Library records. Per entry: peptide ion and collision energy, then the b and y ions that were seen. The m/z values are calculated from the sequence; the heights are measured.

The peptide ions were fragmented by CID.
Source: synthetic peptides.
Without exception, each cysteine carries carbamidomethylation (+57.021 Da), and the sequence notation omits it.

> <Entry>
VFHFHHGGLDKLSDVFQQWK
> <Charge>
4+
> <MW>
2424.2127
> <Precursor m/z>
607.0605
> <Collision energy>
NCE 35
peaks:
223.448   0.01 <b5³⁺>
231.129   0.01 <y3²⁺>
247.144   0.06 <b2>
266.139   0.01 <b4²⁺>
269.135   0.01 <b6³⁺>
288.142   0.02 <b7³⁺>
295.158   0.01 <y4²⁺>
307.149   0.01 <b8³⁺>
333.192   0.04 <y2>
334.669   0.03 <b5²⁺>
368.692   0.02 <y5²⁺>
383.186   0.02 <b10³⁺>
384.203   0.13 <b3>
403.198   0.20 <b6²⁺>
418.227   0.03 <y6²⁺>
431.709   0.05 <b7²⁺>
460.220   0.04 <b8²⁺>
461.251   0.06 <y3>
463.579   0.05 <b12³⁺>
465.242   0.01 <y11³⁺>
475.740   0.03 <y7²⁺>
492.590   0.07 <b13³⁺>
516.762   0.07 <b9²⁺>
519.256   0.04 <y8²⁺>
521.944   0.08 <y13³⁺>
530.932   0.29 <b14³⁺>
531.271   0.29 <b4>
563.955   0.24 <b15³⁺>
574.275   0.13 <b10²⁺>
575.798   0.07 <y9²⁺>
586.637   0.66 <y15³⁺>
589.309   0.32 <y4>
632.323   0.09 <y16³⁺>
638.323   0.09 <b11²⁺>
639.846   0.06 <y10²⁺>
655.664   0.05 <b17³⁺>
668.330   0.17 <b5>
681.346   0.45 <y17³⁺>
694.865   0.05 <b12²⁺>
697.359   0.05 <y11²⁺>
698.350   0.09 <b18³⁺>
727.033   1.00 <y18³⁺>
736.378   0.28 <y5>
738.381   0.15 <b13²⁺>
753.901   0.04 <y12²⁺>
760.376   0.01 <b19³⁺>
782.412   0.15 <y13²⁺>
795.894   0.09 <b14²⁺>
805.389   0.04 <b6>
810.923   0.51 <y14²⁺>
835.446   0.18 <y6>
845.428   0.07 <b15²⁺>
862.411   0.02 <b7>
879.452   0.11 <y15²⁺>
918.963   0.03 <b16²⁺>
919.432   0.03 <b8>
947.982   0.04 <y16²⁺>
950.473   0.08 <y7>
982.992   0.02 <b17²⁺>
1021.516   0.02 <y17²⁺>
1032.516   0.01 <b9>
1037.505   0.11 <y8>
1047.021   0.06 <b18²⁺>
1147.543   0.01 <b10>
1150.589   0.03 <y9>
1278.684   0.01 <y10>
1393.711   0.01 <y11>

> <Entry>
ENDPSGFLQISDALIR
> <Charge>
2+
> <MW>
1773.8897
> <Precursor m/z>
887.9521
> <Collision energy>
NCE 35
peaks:
288.203   0.05 <y2>
359.120   0.02 <b3>
401.287   0.07 <y3>
456.173   0.01 <b4>
458.267   0.01 <y8²⁺>
472.324   0.15 <y4>
514.809   0.01 <y9²⁺>
543.205   0.01 <b5>
587.351   0.15 <y5>
588.343   0.03 <y10²⁺>
600.226   0.02 <b6>
660.370   0.01 <y12²⁺>
674.383   0.77 <y6>
708.896   1.00 <y13²⁺>
747.294   0.20 <b7>
787.467   0.51 <y7>
823.431   0.01 <y15²⁺>
860.378   0.18 <b8>
915.526   0.55 <y8>
988.437   0.13 <b9>
1028.610   0.70 <y9>
1101.521   0.20 <b10>
1175.678   0.15 <y10>
1188.553   0.04 <b11>
1232.700   0.20 <y11>
1303.580   0.05 <b12>
1319.732   0.05 <y12>
1374.617   0.04 <b13>
1416.785   0.17 <y13>
1487.701   0.05 <b14>
1531.812   0.03 <y14>
1600.785   0.08 <b15>
1645.854   0.01 <y15>

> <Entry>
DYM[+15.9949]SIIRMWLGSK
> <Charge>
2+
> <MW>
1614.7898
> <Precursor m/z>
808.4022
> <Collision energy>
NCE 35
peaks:
234.145   0.01 <y2>
279.098   0.01 <b2>
291.166   0.13 <y3>
361.189   0.02 <y6²⁺>
404.250   0.17 <y4>
426.133   0.04 <b3>
439.239   0.01 <y7²⁺>
448.221   0.02 <b7²⁺>
513.165   0.03 <b4>
552.323   0.02 <y9²⁺>
590.330   0.10 <y5>
595.839   0.07 <y10²⁺>
606.781   0.04 <b9²⁺>
626.249   0.03 <b5>
663.323   0.07 <b10²⁺>
669.357   0.14 <y11²⁺>
691.833   0.07 <b11²⁺>
721.370   0.17 <y6>
739.333   0.03 <b6>
750.889   1.00 <y12²⁺>
877.471   0.20 <y7>
895.434   0.09 <b7>
990.555   0.24 <y8>
1026.475   0.09 <b8>
1103.639   0.07 <y9>
1190.671   0.11 <y10>
1212.554   0.21 <b9>
1325.638   0.32 <b10>
1337.707   0.02 <y11>
1382.660   0.11 <b11>
1469.692   0.09 <b12>

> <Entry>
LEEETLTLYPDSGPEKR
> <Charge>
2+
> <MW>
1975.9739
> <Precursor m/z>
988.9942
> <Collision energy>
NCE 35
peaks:
303.214   0.02 <y2>
372.177   0.02 <b3>
432.257   0.01 <y3>
443.225   0.01 <y8²⁺>
501.219   0.01 <b4>
524.757   0.01 <y9²⁺>
529.309   0.01 <y4>
581.299   0.01 <y10²⁺>
586.331   0.04 <y5>
602.267   0.04 <b5>
631.822   0.01 <y11²⁺>
673.363   0.52 <y6>
688.364   0.01 <y12²⁺>
715.351   0.04 <b6>
738.888   0.05 <y13²⁺>
788.390   0.06 <y7>
803.410   0.04 <y14²⁺>
816.399   0.06 <b7>
867.931   0.14 <y15²⁺>
885.442   1.00 <y8>
901.938   0.01 <b16²⁺>
929.483   0.07 <b8>
932.452   0.02 <y16²⁺>
1048.506   0.75 <y9>
1092.546   0.09 <b9>
1161.590   0.27 <y10>
1189.599   0.01 <b10>
1262.638   0.40 <y11>
1304.626   0.02 <b11>
1375.722   0.10 <y12>
1391.658   0.01 <b12>
1448.679   0.01 <b13>
1476.769   0.05 <y13>
1605.812   0.01 <y14>
1674.775   0.02 <b15>
1734.854   0.01 <y15>
1802.870   0.02 <b16>
1863.897   0.01 <y16>

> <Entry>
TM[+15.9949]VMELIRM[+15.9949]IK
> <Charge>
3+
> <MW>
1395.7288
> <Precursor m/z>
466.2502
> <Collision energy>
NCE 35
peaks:
147.113   0.01 <y1>
204.120   0.01 <y3²⁺>
249.090   0.11 <b2>
260.197   0.02 <y2>
282.170   0.01 <y4²⁺>
338.712   0.01 <y5²⁺>
348.159   0.03 <b3>
395.254   0.05 <y6²⁺>
407.232   0.01 <y3>
459.776   0.03 <y7²⁺>
479.199   0.01 <b4>
495.759   0.01 <b8²⁺>
525.296   0.29 <y8²⁺>
563.333   0.01 <y4>
569.277   0.02 <b9²⁺>
574.830   1.00 <y9²⁺>
608.242   0.01 <b5>
625.819   0.01 <b10²⁺>
648.348   0.13 <y10²⁺>
676.417   0.01 <y5>
721.326   0.01 <b6>
789.502   0.01 <y6>
834.410   0.01 <b7>
918.544   0.01 <y7>
990.511   0.01 <b8>
1049.585   0.01 <y8>
1137.547   0.01 <b9>
1148.653   0.01 <y9>

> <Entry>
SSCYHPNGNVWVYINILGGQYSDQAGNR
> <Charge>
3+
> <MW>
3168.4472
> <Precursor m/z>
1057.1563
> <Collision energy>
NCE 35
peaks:
335.102   0.01 <b3>
346.183   0.07 <y3>
374.173   0.04 <y7²⁺>
417.220   0.08 <y4>
452.174   0.02 <b8²⁺>
498.165   0.02 <b4>
509.196   0.02 <b9²⁺>
519.734   0.03 <y9²⁺>
545.279   0.12 <y5>
548.244   0.05 <y10²⁺>
558.730   0.02 <b10²⁺>
633.297   0.04 <y12²⁺>
635.224   0.07 <b5>
660.306   0.17 <y6>
701.304   0.09 <b12²⁺>
732.277   0.08 <b6>
747.338   0.40 <y7>
803.403   0.10 <y15²⁺>
839.378   0.13 <b14²⁺>
846.320   0.02 <b7>
884.934   0.19 <y16²⁺>
896.399   0.36 <b15²⁺>
903.341   0.09 <b8>
910.401   0.39 <y8>
934.469   0.15 <y17²⁺>
952.941   0.78 <b16²⁺>
1009.483   0.72 <b17²⁺>
1017.384   0.14 <b9>
1027.508   0.20 <y18²⁺>
1037.994   0.55 <b18²⁺>
1038.460   0.55 <y9>
1066.505   0.09 <b19²⁺>
1095.481   0.52 <y10>
1116.453   0.13 <b10>
1130.534   0.27 <b20²⁺>
1152.503   1.00 <y11>
1162.575   0.11 <y21²⁺>
1212.066   0.21 <b21²⁺>
1219.596   0.10 <y22²⁺>
1255.582   0.18 <b22²⁺>
1265.587   0.53 <y12>
1302.532   0.11 <b11>
1313.095   0.13 <b23²⁺>
1336.652   0.06 <y24²⁺>
1377.124   0.25 <b24²⁺>
1378.671   0.19 <y13>
1401.600   0.13 <b12>
1412.643   0.29 <b25²⁺>
1418.183   0.04 <y25²⁺>
1441.154   0.08 <b26²⁺>
1492.714   0.17 <y14>
1498.175   0.07 <b27²⁺>
1498.199   0.07 <y26²⁺>
1541.715   0.02 <y27²⁺>
1564.664   0.09 <b13>
1605.798   0.05 <y15>
1677.748   0.02 <b14>
1768.861   0.04 <y16>
1791.791   0.03 <b15>
1904.875   0.03 <b16>

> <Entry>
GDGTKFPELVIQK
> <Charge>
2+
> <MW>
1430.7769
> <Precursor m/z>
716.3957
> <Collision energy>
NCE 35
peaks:
230.077   0.01 <b3>
275.171   0.05 <y2>
331.125   0.06 <b4>
352.174   0.01 <b7²⁺>
365.229   0.01 <y6²⁺>
388.255   0.14 <y3>
413.755   0.02 <y7²⁺>
459.220   0.09 <b5>
473.237   0.02 <b9²⁺>
487.289   0.08 <y8²⁺>
487.324   0.08 <y4>
522.772   0.05 <b10²⁺>
551.337   0.09 <y9²⁺>
579.314   0.01 <b11²⁺>
600.408   0.10 <y5>
601.861   0.05 <y10²⁺>
606.288   0.36 <b6>
630.372   0.65 <y11²⁺>
643.343   0.01 <b12²⁺>
687.885   0.03 <y12²⁺>
703.341   0.01 <b7>
729.451   0.03 <y6>
826.503   1.00 <y7>
832.384   0.07 <b8>
945.468   0.11 <b9>
973.572   0.71 <y8>
1044.536   0.29 <b10>
1101.667   0.07 <y9>
1157.620   0.23 <b11>
1202.714   0.01 <y10>
1259.736   0.01 <y11>
1285.679   0.10 <b12>

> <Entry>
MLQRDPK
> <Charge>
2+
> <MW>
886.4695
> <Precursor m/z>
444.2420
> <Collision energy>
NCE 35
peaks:
147.113   0.07 <y1>
244.166   0.67 <y2>
245.132   0.12 <b2>
258.150   0.04 <y4²⁺>
265.149   0.01 <b4²⁺>
322.180   0.03 <y5²⁺>
359.193   0.10 <y3>
371.189   0.08 <b6²⁺>
373.190   0.07 <b3>
515.294   0.05 <y4>
529.292   0.05 <b4>
643.352   0.05 <y5>
644.318   1.00 <b5>
741.371   0.04 <b6>
756.436   0.01 <y6>

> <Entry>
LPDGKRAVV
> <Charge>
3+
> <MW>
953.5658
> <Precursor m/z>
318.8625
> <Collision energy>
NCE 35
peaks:
118.086   0.01 <y1>
211.144   0.02 <b2>
217.155   0.01 <y2>
256.147   0.01 <b5²⁺>
286.698   0.01 <y5²⁺>
326.171   0.01 <b3>
369.716   0.01 <b7²⁺>
372.722   0.10 <y7²⁺>
383.193   0.01 <b4>
419.251   0.02 <b8²⁺>
421.248   1.00 <y8²⁺>
444.293   0.01 <y4>
572.388   0.01 <y5>
629.409   0.01 <y6>
744.436   0.01 <y7>

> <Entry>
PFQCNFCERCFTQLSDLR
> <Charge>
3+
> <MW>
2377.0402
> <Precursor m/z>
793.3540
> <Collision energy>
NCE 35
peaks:
245.128   0.04 <b2>
288.203   0.37 <y2>
302.177   0.01 <y5²⁺>
366.206   0.01 <y6²⁺>
373.187   0.09 <b3>
403.230   0.02 <y3>
490.262   0.07 <y4>
490.264   0.07 <y8²⁺>
533.218   0.07 <b4>
570.279   0.02 <y9²⁺>
603.346   0.08 <y5>
620.255   0.06 <b9²⁺>
647.261   0.06 <b5>
648.330   0.18 <y10²⁺>
700.271   0.11 <b10²⁺>
712.851   0.11 <y11²⁺>
731.405   0.12 <y6>
773.805   0.12 <b11²⁺>
824.329   0.07 <b12²⁺>
832.452   0.13 <y7>
866.401   0.17 <y13²⁺>
888.358   0.10 <b13²⁺>
944.900   0.06 <b14²⁺>
954.360   0.02 <b7>
979.521   0.08 <y8>
988.416   0.05 <b15²⁺>
1003.438   0.72 <y15²⁺>
1045.929   1.00 <b16²⁺>
1067.467   0.95 <y16²⁺>
1083.402   0.04 <b8>
1139.551   0.03 <y9>
1141.001   0.13 <y17²⁺>
1239.503   0.01 <b9>
1295.652   0.01 <y10>
1399.534   0.01 <b10>
1546.602   0.01 <b11>
1647.650   0.01 <b12>

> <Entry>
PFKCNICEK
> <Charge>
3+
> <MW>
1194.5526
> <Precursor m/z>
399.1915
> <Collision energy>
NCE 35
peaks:
147.113   0.08 <y1>
187.115   0.01 <b3²⁺>
218.597   0.03 <y3²⁺>
245.128   0.06 <b2>
267.131   0.03 <b4²⁺>
275.139   0.02 <y4²⁺>
276.155   0.08 <y2>
324.152   0.03 <b5²⁺>
373.223   0.04 <b3>
380.694   0.12 <b6²⁺>
412.175   0.02 <y6²⁺>
436.186   0.50 <y3>
460.710   0.06 <b7²⁺>
476.223   0.39 <y7²⁺>
525.231   0.19 <b8²⁺>
533.254   0.07 <b4>
549.757   1.00 <y8²⁺>
647.297   0.02 <b5>
663.313   0.05 <y5>
760.381   0.02 <b6>
823.344   0.10 <y6>
920.412   0.01 <b7>